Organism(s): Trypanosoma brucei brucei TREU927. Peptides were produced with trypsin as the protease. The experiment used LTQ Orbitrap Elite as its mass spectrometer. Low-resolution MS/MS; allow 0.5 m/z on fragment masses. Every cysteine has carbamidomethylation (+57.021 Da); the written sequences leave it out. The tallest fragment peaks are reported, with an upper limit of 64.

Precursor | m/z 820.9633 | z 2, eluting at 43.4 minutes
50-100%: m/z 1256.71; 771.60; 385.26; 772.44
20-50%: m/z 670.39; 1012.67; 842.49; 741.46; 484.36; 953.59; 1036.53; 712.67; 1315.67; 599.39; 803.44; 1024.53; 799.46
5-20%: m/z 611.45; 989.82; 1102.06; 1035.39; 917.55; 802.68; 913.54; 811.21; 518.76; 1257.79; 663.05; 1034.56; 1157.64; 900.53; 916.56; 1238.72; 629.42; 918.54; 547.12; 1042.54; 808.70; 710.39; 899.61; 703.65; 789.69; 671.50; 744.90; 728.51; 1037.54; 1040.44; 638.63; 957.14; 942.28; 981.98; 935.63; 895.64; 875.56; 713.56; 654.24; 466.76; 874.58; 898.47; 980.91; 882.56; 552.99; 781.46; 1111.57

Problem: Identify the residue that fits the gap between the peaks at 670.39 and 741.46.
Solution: Peak-to-peak difference 71.07; matches alanine (A), residue mass 71.04.

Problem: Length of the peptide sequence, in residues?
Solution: 16 residues in total.

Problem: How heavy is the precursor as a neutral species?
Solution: M = (m/z − 1.00728) × 2 = 1639.912 Da.

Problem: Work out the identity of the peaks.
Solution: 385.26 [y3], 484.36 [y4], 599.39 [y5], 611.45 [b6-H2O], 629.42 [b6], 670.39 [y6], 671.50 [y6 M+1], 710.39 [b7-H2O], 728.51 [b7], 741.46 [y7], 771.60 [y15(2+)], 781.46 [b8-H2O], 799.46 [b8], 842.49 [y8], 882.56 [b9-H2O], 900.53 [b9], 913.54 [y9], 953.59 [b10-H2O], 1012.67 [y10], 1024.53 [b11-H2O], 1042.54 [b11], 1111.57 [y11], 1157.64 [b12], 1238.72 [b13-H2O], 1256.71 [b13], 1257.79 [b13 M+1]

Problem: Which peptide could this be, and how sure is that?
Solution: VVTETVVATAADVPLR (prob. 99%)